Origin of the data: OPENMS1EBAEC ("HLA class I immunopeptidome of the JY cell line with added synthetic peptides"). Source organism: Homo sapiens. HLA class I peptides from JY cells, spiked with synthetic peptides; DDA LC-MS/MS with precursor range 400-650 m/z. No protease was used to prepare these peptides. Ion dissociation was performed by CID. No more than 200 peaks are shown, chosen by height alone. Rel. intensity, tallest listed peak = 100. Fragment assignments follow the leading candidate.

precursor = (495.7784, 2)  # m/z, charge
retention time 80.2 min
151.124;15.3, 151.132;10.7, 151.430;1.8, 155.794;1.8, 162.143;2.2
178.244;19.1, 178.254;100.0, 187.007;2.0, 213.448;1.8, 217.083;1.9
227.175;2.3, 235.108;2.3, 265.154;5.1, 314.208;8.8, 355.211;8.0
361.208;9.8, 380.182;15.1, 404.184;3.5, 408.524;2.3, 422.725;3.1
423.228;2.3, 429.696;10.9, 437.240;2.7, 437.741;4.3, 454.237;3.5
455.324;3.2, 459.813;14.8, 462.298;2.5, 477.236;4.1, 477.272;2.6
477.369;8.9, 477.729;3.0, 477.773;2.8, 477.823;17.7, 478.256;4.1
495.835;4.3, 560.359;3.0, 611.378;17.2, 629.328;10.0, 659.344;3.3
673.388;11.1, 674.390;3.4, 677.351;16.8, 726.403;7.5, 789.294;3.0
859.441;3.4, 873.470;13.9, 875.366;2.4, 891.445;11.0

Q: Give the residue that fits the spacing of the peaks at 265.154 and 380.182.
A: Taking the difference yields 115.028, in agreement with aspartate (D), residue mass 115.027.

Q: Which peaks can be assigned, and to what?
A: 265.15 is y2+, 380.18 is y3+, 677.35 is y6+, 227.18 is b2+, 314.21 is b3+, 611.38 is b6+, 726.40 is b7+, 873.47 is b8+, 659.34 is y6-H2O+

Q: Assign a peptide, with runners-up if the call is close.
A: ILSPSLDFV - almost certain, 99%

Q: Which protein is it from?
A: Toll-like receptor 10 (TLR10, Q9BXR5), residues 500 to 508.